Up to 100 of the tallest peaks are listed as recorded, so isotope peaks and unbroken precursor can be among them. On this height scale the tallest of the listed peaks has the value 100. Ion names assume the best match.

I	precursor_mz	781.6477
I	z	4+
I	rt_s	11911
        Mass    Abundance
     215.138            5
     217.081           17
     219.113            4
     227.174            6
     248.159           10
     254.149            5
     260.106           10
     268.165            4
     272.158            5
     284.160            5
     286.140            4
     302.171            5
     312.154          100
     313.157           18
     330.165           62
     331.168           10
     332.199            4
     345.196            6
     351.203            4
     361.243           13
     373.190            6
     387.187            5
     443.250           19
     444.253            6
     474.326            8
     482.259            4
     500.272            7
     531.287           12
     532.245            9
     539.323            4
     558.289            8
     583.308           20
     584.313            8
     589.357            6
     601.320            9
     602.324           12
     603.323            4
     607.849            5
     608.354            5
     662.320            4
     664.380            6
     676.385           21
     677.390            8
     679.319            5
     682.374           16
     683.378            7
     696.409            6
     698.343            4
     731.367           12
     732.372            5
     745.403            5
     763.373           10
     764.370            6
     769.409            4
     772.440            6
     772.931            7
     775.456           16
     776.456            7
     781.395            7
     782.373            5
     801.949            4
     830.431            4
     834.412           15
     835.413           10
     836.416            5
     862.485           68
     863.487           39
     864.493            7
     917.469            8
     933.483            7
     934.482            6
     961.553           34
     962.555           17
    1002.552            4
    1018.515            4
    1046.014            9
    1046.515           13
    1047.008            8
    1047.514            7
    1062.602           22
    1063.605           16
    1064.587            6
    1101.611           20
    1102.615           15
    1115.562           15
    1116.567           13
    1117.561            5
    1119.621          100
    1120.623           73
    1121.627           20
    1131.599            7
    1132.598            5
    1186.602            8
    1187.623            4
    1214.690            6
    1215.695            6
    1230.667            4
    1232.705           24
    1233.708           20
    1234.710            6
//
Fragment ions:
531.287  y4
662.320  y5 +M
763.373  y6 +T
834.412  y7 +A
933.483  y8 +V
1046.014  b19++
373.190  y6-H2O++
781.395  p++++
764.370  y6 13C
835.413  y7 13C
836.416  y7 13C2
934.482  y8 13C
1046.515  b19++ 13C
1047.008  b19++ 13C2
1047.514  b19++ 13C3
Rank 1: HVQIALDHHPNIIIDDGSDVVATMVQER at M+1
Posterior probability: 0.50
Other possibilities: HVQIALDHHPN[Deamidated]IIIDDGSDVVATMVQER (0.25); HVQ[Deamidated]IALDHHPNIIIDDGSDVVATMVQER (0.10); another sequence or form (0.15)

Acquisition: Recorded for this sample: organism: cyanobacterial consortium (Candidatus Phormidium alkaliphilum with heterotrophic bacteria); material: cell pellet; treatment: 13C-bicarbonate (2% 13C); setting: stirred photobioreactor, 16:8 h light:dark. For digestion, trypsin was used. Instrument = Q Exactive; fragmentation = HCD.